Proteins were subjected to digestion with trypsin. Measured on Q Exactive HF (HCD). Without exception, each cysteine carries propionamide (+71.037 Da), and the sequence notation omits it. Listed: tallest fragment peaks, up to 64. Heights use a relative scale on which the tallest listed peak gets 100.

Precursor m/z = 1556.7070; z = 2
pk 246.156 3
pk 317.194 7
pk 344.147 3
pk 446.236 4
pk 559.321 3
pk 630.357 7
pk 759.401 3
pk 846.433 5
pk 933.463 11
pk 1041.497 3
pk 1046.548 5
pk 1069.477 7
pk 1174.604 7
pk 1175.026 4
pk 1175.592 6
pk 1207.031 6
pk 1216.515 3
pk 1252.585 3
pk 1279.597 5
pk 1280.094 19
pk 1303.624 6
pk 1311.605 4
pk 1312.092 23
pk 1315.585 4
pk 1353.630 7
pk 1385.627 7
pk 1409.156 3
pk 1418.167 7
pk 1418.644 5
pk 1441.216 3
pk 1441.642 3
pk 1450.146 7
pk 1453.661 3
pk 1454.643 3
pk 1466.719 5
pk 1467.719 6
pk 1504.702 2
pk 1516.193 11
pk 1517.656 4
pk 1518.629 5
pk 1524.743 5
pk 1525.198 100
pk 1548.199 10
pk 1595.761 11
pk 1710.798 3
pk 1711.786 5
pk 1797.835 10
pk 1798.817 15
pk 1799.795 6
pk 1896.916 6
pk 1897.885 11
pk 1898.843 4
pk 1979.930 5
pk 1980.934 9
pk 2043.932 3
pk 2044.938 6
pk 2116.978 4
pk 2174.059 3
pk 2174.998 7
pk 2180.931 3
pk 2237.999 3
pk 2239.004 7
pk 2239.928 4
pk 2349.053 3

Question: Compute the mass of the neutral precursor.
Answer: 3111.399 Da, the result of (m/z minus 1.00728) times 2.

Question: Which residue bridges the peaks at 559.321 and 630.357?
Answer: Taking the difference yields 71.036, in agreement with alanine (A), residue mass 71.037.

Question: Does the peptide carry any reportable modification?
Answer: Yes, record oxidation on M10.

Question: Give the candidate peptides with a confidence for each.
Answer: VDEFPLCGHM[+15.9949]VSDEYEQLSSEALEAAR - 0.99

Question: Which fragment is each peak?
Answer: 246.156 [y2]; 317.194 [y3]; 446.236 [y4]; 559.321 [y5]; 630.357 [y6]; 759.401 [y7]; 846.433 [y8]; 933.463 [y9]; 1046.548 [y10]; 1174.604 [y11]; 1466.719 [y13]; 1595.761 [y14]; 1710.798 [y15]; 1797.835 [y16]; 2043.932 [y18]; 2237.999 [y20]; 1311.605 [y23^2+]; 344.147 [b3]; 1069.477 [b9]; 1216.515 [b10]; 1315.585 [b11]; 1517.656 [b13]; 1979.930 [y18-CH4SO]; 2116.978 [y19-CH4SO]; 1279.597 [y23-CH4SO^2+]; 1548.199 [parent-NH3^2+]; 1467.719 [y13 isotope]; 1980.934 [y18-CH4SO isotope]; 2044.938 [y18 isotope]; 2239.004 [y20 isotope]

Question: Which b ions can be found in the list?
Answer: b3, b9, b10, b11 and b13.

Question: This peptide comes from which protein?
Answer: Large ribosomal subunit protein uL16 (RPL10, P27635), residues 43 to 69.

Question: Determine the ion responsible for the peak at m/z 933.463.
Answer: The signal at m/z 933.463 corresponds to y9, namely the last 9 residues (SSEALEAAR), charge 1+.

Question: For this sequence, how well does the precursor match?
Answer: With a calculated m/z of 1556.6973, the error comes to +6.2 ppm.